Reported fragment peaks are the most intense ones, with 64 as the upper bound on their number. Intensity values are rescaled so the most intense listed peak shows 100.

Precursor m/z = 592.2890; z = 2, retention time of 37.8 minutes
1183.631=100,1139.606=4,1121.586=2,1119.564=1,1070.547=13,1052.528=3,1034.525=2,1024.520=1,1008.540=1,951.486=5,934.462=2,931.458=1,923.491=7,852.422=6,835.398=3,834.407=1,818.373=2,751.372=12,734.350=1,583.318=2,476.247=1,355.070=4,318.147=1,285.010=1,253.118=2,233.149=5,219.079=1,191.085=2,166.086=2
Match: M(+15.99)AVENKEISF
Match probability: 0.90
Competing matches: nothing close
Error: +3.7 ppm; Share of listed intensity explained: 6%; Bond coverage: 5 of 9; Protein match: Eukaryotic translation initiation factor 3 subunit M (EIF3M, Q7L2H7); Position in protein: 285-294
Assigned peaks:
y1	166.086
a2	191.085
b2	219.079
y2	253.118
b3	318.147
b7	818.373
b8	931.458

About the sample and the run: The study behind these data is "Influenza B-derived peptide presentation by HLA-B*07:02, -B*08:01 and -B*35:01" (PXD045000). The biological source of the sample is Homo sapiens. Recorded for this sample: strain: C1R.B*35:01; material: B-lymphoblastoid cells; genotype: transfected with HLA-B*35:01; treatment: uninfected; extract: HLA class I peptides immunopurified with W6/32 antibody; fraction: pool 8. The samples were not digested with a protease. Acquisition instrument: Q Exactive.